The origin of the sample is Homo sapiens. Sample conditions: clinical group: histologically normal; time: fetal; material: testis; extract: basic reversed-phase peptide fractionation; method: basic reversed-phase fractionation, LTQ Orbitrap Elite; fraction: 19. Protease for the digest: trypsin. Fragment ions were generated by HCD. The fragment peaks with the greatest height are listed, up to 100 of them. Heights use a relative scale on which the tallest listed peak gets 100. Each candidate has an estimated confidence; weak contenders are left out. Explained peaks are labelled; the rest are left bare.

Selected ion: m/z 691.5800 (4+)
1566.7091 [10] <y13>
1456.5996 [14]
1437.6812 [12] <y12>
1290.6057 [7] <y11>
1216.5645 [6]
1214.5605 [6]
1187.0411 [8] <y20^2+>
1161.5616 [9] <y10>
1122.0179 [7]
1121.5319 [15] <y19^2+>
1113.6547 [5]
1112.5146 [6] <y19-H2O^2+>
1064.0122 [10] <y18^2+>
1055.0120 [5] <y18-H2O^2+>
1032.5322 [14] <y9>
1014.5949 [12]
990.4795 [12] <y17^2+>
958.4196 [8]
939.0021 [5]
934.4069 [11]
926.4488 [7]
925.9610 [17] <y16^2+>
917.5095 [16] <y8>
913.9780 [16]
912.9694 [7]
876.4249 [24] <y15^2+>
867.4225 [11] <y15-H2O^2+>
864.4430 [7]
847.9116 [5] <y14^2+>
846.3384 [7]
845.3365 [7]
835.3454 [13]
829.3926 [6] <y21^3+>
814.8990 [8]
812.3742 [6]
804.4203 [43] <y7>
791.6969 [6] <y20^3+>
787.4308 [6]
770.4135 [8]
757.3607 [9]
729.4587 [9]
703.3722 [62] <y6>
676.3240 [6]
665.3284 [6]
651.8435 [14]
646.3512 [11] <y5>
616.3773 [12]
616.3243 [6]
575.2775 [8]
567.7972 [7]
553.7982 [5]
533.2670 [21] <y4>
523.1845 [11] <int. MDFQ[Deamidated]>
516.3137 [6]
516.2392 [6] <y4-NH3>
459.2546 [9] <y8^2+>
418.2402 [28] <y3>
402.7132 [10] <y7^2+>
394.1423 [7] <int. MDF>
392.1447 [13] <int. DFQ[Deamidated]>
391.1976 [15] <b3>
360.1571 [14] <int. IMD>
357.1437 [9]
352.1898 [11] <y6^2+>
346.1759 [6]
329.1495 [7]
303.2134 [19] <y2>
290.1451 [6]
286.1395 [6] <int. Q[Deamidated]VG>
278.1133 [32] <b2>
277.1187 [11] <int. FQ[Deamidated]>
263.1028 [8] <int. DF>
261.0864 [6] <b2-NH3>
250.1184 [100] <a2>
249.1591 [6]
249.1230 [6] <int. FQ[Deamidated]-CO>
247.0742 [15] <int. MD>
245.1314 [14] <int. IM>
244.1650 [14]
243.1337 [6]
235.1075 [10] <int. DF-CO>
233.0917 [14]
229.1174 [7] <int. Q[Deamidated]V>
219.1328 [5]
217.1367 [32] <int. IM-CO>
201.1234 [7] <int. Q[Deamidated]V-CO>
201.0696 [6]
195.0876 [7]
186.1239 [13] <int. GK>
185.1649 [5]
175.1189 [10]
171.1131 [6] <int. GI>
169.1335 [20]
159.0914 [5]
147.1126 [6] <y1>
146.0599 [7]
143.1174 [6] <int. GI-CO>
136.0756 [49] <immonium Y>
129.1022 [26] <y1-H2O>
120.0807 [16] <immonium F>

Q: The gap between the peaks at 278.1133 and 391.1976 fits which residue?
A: Observed 113.0843, residue mass 113.0841, matched to leucine or isoleucine (L/I).

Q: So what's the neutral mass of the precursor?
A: From (m/z − 1.00728) × 4 we get 2762.291 Da.

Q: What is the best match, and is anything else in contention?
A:
1. NYIMDFQ[Deamidated]VGKEFEEDLTGIDDRK (confidence 95%)

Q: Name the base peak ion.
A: The ion a2 gives the peak at m/z 250.1184; it corresponds to the first 2 residues (NY), charge 1+, minus CO.

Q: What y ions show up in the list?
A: y1, y2, y3, y4, y5, y6, y7, y8, y9, y10, y11, y12, y13, y14, y15, y16, y17, y18, y19, y20 and y21.

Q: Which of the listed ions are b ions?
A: b2 and b3.